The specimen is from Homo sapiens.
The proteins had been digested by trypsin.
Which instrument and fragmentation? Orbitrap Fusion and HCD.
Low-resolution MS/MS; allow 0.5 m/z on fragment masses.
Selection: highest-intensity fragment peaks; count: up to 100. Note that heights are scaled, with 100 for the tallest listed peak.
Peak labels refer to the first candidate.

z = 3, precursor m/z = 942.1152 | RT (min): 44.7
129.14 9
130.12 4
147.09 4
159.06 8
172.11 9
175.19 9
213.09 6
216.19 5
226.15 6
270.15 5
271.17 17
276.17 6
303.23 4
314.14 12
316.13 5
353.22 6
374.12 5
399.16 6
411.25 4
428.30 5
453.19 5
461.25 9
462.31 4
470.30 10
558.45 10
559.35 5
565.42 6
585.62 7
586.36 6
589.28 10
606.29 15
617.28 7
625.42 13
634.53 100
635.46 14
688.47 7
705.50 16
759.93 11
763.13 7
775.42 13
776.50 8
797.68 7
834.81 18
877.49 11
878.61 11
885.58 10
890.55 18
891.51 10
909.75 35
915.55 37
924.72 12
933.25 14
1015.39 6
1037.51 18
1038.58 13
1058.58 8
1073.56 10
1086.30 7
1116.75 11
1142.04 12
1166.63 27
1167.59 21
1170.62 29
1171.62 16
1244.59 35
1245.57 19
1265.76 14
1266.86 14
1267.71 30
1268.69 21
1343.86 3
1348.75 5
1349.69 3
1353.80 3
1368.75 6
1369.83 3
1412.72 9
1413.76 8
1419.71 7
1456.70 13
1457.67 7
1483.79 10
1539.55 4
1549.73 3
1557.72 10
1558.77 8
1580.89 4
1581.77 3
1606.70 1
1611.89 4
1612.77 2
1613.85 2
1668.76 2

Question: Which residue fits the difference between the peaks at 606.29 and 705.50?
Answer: The peaks are 99.21 apart, matching valine (V) with residue mass 99.07.

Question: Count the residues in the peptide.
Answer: 25 residues in total.

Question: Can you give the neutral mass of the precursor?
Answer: With 1.00728 as the proton mass, (m/z − 1.00728) × 3 = 2823.324 Da.

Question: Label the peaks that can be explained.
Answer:
634.53  y12 2+
915.55  y8
1244.59  b10
1267.71  y12
1170.62  y11
1268.69  y12 isotope
1245.57  b10 isotope
1171.62  y11 isotope
705.50  y6
606.29  y5
1456.70  b12
625.42  y12-H2O 2+
775.42  a6
1557.72  b13
1483.79  y14
1073.56  y10
589.28  y5-NH3
129.14  y1-H2O
1558.77  b13 isotope
688.47  y6-NH3
1457.67  b12 isotope
1368.75  y13
353.22  y6 2+
276.17  y2
316.13  b2
374.12  y3-NH3
147.09  y1
1580.89  y15
1369.83  y13 isotope
1581.77  y15 isotope

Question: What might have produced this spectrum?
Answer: WEETRTPESQPDTPPGTPLVSQDEK (prob. 99%)